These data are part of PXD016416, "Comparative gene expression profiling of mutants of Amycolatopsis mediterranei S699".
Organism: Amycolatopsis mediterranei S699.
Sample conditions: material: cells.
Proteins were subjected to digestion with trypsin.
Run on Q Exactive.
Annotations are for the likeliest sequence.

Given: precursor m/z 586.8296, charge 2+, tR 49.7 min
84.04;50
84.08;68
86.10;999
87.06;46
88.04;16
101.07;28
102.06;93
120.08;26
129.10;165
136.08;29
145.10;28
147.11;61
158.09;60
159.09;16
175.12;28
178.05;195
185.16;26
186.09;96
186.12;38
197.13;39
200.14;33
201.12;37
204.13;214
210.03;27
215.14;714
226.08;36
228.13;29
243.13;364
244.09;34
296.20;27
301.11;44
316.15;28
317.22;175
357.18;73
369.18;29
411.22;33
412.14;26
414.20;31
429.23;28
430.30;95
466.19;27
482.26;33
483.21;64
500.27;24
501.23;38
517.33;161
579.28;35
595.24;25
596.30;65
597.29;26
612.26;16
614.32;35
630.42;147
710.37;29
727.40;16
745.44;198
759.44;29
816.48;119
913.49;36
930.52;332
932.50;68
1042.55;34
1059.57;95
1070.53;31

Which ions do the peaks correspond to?
y1 (147.11) | y2 (204.13) | y3 (317.22) | y4 (430.30) | y5 (517.33) | y6 (630.42) | y7 (745.44) | y8 (816.48) | y9 (930.52) | y10 (1059.57) | b2 (243.13) | b3 (357.18) | y1-H2O (129.10) | y2-H2O (186.12) | y9-NH3 (913.49) | y10-NH3 (1042.55) | a2 (215.14) | internal NA-CO (158.09) | internal NA (186.09) | internal LS (201.12) | internal EN-H2O (226.08) | internal EN (244.09) | internal NAD (301.11) | internal DLS (316.15) | internal NADL (414.20) | internal DLSL (429.23) | immonium E-H2O (84.04) | immonium K-NH3 (84.08) | immonium L/I (86.10) | immonium N (87.06) | immonium D (88.04) | immonium E (102.06)

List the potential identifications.
1) LENADLSLLGK, probability 99%

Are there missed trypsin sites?
Zero.

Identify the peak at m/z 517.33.
The ion at m/z 517.33 is y5, corresponding to the last 5 residues (SLLGK), charge 1+.

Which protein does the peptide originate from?
Chaperonin GroEL (groEL, A0A9R0UDX7), residues 307 to 317.